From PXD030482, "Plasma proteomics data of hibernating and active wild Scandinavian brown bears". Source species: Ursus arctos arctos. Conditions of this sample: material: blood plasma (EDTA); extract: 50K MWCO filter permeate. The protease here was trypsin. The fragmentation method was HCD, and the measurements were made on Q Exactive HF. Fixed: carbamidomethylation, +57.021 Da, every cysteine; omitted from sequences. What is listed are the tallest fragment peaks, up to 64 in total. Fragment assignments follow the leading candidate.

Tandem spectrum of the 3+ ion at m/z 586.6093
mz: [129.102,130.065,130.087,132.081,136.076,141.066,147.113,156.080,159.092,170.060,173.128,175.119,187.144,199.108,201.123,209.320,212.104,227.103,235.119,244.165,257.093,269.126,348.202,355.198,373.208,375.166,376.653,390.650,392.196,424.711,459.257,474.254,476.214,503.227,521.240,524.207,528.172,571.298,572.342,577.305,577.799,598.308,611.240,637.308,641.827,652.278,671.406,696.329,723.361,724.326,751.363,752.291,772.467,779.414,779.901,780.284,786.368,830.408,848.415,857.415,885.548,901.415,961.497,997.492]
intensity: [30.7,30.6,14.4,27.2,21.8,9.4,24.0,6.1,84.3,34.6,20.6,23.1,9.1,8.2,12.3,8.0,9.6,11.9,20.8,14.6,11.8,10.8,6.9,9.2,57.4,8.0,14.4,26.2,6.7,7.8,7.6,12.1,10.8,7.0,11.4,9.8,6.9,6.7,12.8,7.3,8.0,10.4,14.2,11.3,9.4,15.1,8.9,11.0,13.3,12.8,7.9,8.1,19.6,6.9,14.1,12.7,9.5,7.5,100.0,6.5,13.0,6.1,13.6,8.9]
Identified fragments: 147.11 -> y1 +K, 373.21 -> y3 +PE, 474.25 -> y4 +T, 751.36 -> y6 +NY, 848.42 -> y7 +P, 424.71 -> y7++, 961.50 -> y8 +I, 598.31 -> y10++ +PH, 641.83 -> y11++ +S, 786.37 -> y14++ +SDS, 129.10 -> y1-H2O, 130.09 -> y1-NH3, 355.20 -> y3-H2O, 830.41 -> y7-H2O, 348.20 -> PHI internal, 375.17 -> PNY internal, 476.21 -> PNYT internal, 136.08 -> Imm-Y, 159.09 -> Imm-W
Potential peptides: {"WSDSSPHIPNYTPEK": "confident, 99%"}
PTMs: none
Molecular formula: C79H112N20O26
Calculated monoisotopic mass: 1756.8057 Da
Error: +0.2 ppm
Bond coverage: 9 of 14
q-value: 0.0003
Protein: Plasminogen (PLG, A0A452U5Q3)
Location: 127-141
Neutral mass: 1756.806 Da
Order not shown by the fragments: S2-S4, P6-H7, N10-Y11, P13-E14